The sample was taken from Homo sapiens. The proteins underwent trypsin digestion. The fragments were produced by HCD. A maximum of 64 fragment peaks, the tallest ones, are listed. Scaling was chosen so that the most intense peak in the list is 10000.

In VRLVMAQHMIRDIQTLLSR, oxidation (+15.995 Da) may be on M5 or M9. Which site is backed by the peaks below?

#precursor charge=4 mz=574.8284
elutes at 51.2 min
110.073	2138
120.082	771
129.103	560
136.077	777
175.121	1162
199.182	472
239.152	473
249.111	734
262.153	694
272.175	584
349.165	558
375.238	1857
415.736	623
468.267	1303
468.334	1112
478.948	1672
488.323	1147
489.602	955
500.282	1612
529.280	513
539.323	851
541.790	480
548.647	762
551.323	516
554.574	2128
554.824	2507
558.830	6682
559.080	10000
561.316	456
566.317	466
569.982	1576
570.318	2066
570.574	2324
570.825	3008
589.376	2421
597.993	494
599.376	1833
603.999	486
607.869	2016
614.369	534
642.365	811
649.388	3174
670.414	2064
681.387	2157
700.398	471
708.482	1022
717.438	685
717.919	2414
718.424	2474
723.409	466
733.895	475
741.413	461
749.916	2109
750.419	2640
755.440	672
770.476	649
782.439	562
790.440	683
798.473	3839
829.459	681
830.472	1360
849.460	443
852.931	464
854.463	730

Localization to M9 is in line with y(11)++ at 681.387, y(12)++ at 749.916 and b(7) at 798.473; localization to M5 is not. site: M9 | peptide: VRLVMAQHM[Oxidation]IRDIQTLLSR.

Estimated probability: 0.99
Peak assignments: parent-CH4SO++++ 13C at 559.080, parent-CH4SO++++ at 558.830, b(7) at 798.473, y(11)-CH4SO++ at 649.388, parent-NH3++++ 13C at 570.825, y(12)++ 13C at 750.419, y(12)-CH4SO++ 13C at 718.424, y(5) at 589.376, y(12)-CH4SO++ at 717.919, parent-NH3++++ at 570.574, y(11)++ at 681.387, immonium H at 110.073, y(12)++ at 749.916, b(14)+++ 13C at 570.318, b(6) at 670.414, y(10)++ at 607.869, y(3) at 375.238, b(5) at 599.376, y(12)+++ at 500.282, b(14)+++ at 569.982, b(8)++ at 468.267, y(1) at 175.121, y(4) at 488.323, b(4) at 468.334, b(12)+++ at 489.602, b(2)-NH3++ at 120.082, b(14)++ at 854.463, y(2) at 262.153, y(6) at 717.438, b(13)++ at 790.440, a(7) at 770.476, y(9)++ at 551.323, b(9)++ at 541.790, b(12)++ at 733.895, b(2)-NH3 at 239.152, y(6)-NH3 at 700.398, y(12)-NH3++ at 741.413, y(14)++ at 849.460